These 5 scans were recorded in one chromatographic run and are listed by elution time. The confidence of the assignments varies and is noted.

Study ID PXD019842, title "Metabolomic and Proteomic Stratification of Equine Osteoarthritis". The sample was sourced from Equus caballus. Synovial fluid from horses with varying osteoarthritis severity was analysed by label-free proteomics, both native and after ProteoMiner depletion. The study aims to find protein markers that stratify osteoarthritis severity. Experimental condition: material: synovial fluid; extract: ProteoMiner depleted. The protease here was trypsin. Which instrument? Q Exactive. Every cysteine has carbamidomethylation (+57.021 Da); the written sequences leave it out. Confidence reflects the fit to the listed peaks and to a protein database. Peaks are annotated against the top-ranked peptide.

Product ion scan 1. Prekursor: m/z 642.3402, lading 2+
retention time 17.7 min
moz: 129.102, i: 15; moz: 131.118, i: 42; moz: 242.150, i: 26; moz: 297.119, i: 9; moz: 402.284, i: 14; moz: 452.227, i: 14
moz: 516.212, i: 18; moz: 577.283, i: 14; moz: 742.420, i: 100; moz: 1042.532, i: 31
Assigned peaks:
- 402.284: y3
- 742.420: y6
- 1042.532: y9
- 242.150: b2
- 129.102: y1-H2O
- 577.283: y10-NH3^2
Sequence: IQGQDPQDRVK 90%
Backbone bonds with an ion: 3 of 10

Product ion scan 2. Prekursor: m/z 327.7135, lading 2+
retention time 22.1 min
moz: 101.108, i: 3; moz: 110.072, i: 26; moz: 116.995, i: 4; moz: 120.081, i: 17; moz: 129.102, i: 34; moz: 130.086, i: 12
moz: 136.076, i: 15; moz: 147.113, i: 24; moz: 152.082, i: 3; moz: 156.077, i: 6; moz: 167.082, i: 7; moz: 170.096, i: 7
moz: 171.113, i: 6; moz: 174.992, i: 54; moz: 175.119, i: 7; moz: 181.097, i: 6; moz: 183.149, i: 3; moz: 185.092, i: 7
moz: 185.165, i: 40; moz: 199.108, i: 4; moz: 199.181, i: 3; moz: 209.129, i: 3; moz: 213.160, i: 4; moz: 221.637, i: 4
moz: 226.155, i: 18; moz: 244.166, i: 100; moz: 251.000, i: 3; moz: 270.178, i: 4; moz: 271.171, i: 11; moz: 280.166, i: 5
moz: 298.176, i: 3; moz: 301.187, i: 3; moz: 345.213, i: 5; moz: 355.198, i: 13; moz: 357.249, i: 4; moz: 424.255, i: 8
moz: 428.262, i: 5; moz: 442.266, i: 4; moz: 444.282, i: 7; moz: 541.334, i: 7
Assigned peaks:
- 345.213: y4
- 444.282: y5
- 541.334: y6
- 424.255: b5
- 213.160: y2-H2O
- 183.149: a2
Sequence: LPVGGVL 90%
Backbone bonds with an ion: 4 of 6

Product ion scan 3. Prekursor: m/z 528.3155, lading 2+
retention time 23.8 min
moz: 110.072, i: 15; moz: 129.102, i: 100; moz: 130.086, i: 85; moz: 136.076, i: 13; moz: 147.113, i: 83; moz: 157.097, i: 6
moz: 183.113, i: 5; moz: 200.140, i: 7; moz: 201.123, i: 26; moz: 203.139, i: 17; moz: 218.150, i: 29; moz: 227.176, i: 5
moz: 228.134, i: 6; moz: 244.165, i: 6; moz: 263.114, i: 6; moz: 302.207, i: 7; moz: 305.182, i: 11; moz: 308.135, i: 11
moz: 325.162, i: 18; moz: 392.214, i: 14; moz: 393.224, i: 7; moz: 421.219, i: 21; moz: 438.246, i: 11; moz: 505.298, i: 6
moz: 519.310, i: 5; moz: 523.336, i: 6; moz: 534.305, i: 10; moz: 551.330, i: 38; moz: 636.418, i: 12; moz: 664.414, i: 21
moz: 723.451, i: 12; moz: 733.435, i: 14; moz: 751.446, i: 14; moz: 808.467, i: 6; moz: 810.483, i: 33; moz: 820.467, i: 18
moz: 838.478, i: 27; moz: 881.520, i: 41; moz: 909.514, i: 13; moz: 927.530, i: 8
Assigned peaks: no assignments
Sequence: no confident match

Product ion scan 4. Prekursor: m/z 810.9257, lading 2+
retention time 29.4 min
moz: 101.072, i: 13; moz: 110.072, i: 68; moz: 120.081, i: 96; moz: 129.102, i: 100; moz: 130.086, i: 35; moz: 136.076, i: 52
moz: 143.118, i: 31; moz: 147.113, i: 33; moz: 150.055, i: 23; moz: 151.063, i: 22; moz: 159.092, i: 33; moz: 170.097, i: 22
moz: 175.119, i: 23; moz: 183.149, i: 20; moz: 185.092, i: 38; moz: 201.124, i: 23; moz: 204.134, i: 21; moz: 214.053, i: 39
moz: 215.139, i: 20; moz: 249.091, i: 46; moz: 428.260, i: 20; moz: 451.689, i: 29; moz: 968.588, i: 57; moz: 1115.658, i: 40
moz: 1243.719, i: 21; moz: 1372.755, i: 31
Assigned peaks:
- 175.119: y1
- 428.260: y4
- 968.588: y9
- 1115.658: y10
- 1243.719: y11
- 1372.755: y12
- 249.091: b2
- 185.092: b2-CH4SO
- 101.072: Q immonium
- 120.081: F immonium
Sequence: TM[+15.9949]EQFSINLIVGPR 90%
Backbone bonds with an ion: 6 of 13

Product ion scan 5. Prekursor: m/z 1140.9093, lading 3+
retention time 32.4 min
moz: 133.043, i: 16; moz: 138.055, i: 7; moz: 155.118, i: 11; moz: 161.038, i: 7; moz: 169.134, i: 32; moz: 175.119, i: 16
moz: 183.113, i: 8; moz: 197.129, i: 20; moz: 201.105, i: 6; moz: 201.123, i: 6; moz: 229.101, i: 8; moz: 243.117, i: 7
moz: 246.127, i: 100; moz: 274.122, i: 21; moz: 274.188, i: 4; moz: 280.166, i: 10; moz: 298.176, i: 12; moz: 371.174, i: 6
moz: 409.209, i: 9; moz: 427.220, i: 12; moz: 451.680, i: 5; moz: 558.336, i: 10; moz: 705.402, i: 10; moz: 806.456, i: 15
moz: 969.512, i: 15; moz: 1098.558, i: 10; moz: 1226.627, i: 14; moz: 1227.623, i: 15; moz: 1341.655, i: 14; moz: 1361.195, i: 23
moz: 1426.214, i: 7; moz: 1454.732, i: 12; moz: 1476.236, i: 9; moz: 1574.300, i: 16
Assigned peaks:
- 175.119: y1
- 274.188: y2
- 558.336: y5
- 705.402: y6
- 806.456: y7
- 969.512: y8
- 1098.558: y9
- 1226.627: y10
- 1341.655: y11
- 1454.732: y12
- 1361.195: y24^2
- 1476.236: y26^2
- 1574.300: y28^2
- 274.122: b2
- 371.174: b3
- 133.043: a1
- 246.127: a2
- 169.134: internal PV-CO
- 183.113: internal VT-H2O
- 197.129: internal PV
- 201.123: internal VT
- 280.166: internal PVT-H2O
- 298.176: internal PVT
- 427.220: internal PVTE
- 1227.623: y10 13C
Sequence: CLPVTEPENGRLISSALELDQEYTFGQVVR 90%
Backbone bonds with an ion: 14 of 29